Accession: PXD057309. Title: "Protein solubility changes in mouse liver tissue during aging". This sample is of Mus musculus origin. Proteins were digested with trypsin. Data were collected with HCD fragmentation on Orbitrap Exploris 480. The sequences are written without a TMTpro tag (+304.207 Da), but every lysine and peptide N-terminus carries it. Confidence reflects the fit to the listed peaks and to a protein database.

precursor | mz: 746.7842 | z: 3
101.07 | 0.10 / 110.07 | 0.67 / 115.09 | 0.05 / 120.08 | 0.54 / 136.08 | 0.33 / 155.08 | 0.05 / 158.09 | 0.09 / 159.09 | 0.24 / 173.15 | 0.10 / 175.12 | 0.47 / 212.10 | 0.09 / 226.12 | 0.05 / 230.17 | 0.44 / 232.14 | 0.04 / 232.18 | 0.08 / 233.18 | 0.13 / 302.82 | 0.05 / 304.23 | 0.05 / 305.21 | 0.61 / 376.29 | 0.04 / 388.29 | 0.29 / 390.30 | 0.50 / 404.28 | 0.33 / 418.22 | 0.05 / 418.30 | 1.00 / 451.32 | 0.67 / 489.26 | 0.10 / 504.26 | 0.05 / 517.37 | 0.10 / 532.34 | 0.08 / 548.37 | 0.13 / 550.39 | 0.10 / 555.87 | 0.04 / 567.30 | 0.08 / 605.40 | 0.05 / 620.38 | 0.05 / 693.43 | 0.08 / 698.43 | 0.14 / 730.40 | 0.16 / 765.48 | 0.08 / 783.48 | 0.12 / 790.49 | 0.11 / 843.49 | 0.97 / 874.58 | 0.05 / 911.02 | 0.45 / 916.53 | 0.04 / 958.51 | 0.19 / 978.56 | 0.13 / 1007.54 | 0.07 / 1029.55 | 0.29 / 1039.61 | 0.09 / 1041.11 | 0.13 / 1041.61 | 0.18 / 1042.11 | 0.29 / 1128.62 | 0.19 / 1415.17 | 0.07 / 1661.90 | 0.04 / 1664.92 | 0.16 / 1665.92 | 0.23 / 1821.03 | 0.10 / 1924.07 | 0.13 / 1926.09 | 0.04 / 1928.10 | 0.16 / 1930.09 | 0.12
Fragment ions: 175.12 y1 +R, 232.14 y2 +G, 418.22 y3 +W, 489.26 y4 +A, 730.40 y7 +GLA, 843.49 y8 +I, 958.51 y9 +D, 1029.55 y10 +A, 1128.62 y11 +V, 1821.03 y14 +PYK, 911.02 y14^2, 418.30 b1 +L, 555.87 b4^2 +PYK, 605.40 b5^2 +V, 698.43 b7^2 +AD, 783.48 b9^2 +IG, 158.09 y1-17, 390.30 a1, 693.43 PYK internal, 978.56 PYKVAD internal, 136.08 imm(Y), 159.09 imm(W), 305.21 intact tag
Putative IDs:
- LPYKVADIGLAAWGR: 99%
Formula: C93[13C]14H170N22[15N]4O25
Theoretical neutral mass: 2237.3182 Da
Matched intensity: 50%
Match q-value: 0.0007
Measured neutral mass: 2237.331 Da